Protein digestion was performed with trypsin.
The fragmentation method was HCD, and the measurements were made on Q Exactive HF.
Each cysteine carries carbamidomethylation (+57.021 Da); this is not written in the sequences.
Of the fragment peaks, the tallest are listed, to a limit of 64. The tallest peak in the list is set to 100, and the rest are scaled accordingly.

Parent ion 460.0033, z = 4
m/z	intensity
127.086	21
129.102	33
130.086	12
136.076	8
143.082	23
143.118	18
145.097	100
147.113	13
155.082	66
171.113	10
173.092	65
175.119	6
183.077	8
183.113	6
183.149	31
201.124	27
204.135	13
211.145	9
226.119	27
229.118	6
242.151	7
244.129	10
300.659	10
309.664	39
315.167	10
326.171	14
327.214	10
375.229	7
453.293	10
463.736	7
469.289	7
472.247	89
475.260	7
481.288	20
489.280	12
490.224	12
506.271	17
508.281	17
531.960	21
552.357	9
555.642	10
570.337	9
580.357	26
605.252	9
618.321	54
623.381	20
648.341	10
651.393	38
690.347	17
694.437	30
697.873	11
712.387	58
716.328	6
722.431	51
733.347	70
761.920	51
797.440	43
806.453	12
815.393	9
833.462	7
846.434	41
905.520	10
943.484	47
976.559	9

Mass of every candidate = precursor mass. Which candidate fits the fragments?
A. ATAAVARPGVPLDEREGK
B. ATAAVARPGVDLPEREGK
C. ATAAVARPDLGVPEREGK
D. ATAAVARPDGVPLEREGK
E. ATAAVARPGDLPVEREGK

The answer is A. The counts of b and y ions that match are 19 for A, 17 for B, 15 for C, 15 for D and 15 for E.

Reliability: high
Peak identities:
mz,ion
145.097,a2
472.247,y8++
733.347,y6
155.082,b2-H2O
173.092,b2
712.387,y13++
618.321,y5
761.920,y14++
943.484,y8
797.440,y15++
846.434,y7
309.664,y5++
129.102,y1-H2O
183.149,int. PL-CO
226.119,b3-H2O
201.124,int. LD-CO
143.082,int. AA
531.960,y15+++
143.118,int. AV-CO
508.281,y14+++
326.171,int. PLD
204.135,y2
147.113,y1
130.086,y1-NH3
489.280,y4
244.129,b3
300.659,y5-H2O++
327.214,int. VAR
555.642,y16+++
171.113,int. AV
315.167,b4
211.145,int. PL
463.736,y8-NH3++
475.260,y13+++
242.151,int. AAV
229.118,int. LD
716.328,y6-NH3